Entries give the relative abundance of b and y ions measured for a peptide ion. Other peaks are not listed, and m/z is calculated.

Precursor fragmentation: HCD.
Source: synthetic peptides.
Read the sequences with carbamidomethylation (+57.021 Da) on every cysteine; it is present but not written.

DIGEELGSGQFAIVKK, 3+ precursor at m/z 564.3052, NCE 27
<pre>
147.113,7 y1
229.118,16 b2
275.208,3 y2
286.140,3 b3
374.276,4 y3
487.360,2 y4
489.293,2 y9^2
517.803,7 y10^2
574.345,9 y11^2
638.867,12 y12^2
703.388,5 y13^2
705.466,2 y6
731.899,100 y14^2
890.546,3 y8
977.578,2 y9
1034.599,8 y10
1147.683,1 y11
</pre>

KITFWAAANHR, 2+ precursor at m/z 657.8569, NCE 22
<pre>
175.119,39 y1
242.186,20 b2
312.178,12 y2
343.234,25 b3
426.221,18 y3
490.302,24 b4
497.258,27 y4
537.267,91 y9^2
568.295,62 y5
593.809,59 y10^2
639.332,100 y6
676.382,38 b5
747.419,22 b6
818.456,28 b7
825.411,70 y7
972.480,43 y8
1003.536,8 b9
1073.528,96 y9
1140.595,23 b10
1186.612,24 y10
</pre>

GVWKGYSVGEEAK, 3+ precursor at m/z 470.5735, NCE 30
<pre>
147.113,29 y1
157.097,24 b2
218.150,23 y2
316.666,4 y6^2
347.193,12 y3
439.232,3 b8^2
476.235,10 y4
528.293,7 b5
533.257,100 y5
534.272,36 y10^2
627.312,27 y11^2
632.325,20 y6
691.356,6 b6
719.357,14 y7
778.388,26 b7
882.420,4 y8
939.442,44 y9
1067.537,3 y10
</pre>

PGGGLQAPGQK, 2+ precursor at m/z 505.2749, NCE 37
<pre>
147.113,9 y1
155.081,21 b2
212.103,11 b3
269.124,20 b4
275.171,5 y2
332.193,10 y3
382.208,12 b5
429.246,100 y4
500.283,24 y5
510.267,9 b6
581.304,9 b7
628.341,6 y6
678.357,1 b8
735.378,1 b9
741.425,2 y7
798.447,3 y8
855.468,7 y9
863.437,1 b10
912.490,24 y10
</pre>

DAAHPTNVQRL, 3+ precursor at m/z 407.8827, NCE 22
<pre>
132.102,7 y1
187.071,31 b2
208.634,2 y3^2
258.108,1 b3
258.169,12 y4^2
288.203,13 y2
297.138,3 b6^2
315.190,1 y5^2
354.159,5 b7^2
395.167,8 b4
403.693,2 b8^2
414.240,14 y7^2
416.262,78 y3
482.770,8 y8^2
515.330,28 y4
518.288,100 y9^2
545.773,3 b10^2
553.807,24 y10^2
593.268,8 b6
629.373,10 y5
707.311,35 b7
730.421,3 y6
806.379,2 b8
827.473,52 y7
</pre>

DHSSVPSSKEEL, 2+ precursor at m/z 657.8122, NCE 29
<pre>
132.102,5 y1
253.093,86 b2
261.145,2 y2
340.125,25 b3
390.187,3 y3
399.175,1 b8^2
427.157,17 b4
463.222,1 b9^2
518.282,6 y4
526.226,46 b5
527.744,20 b10^2
592.265,34 b11^2
600.299,10 y11^2
605.314,6 y5
623.278,2 b6
692.346,4 y6
710.310,4 b7
789.399,100 y7
797.342,4 b8
888.467,9 y8
925.437,4 b9
975.499,11 y9
1054.480,3 b10
1062.531,26 y10
1183.523,1 b11
</pre>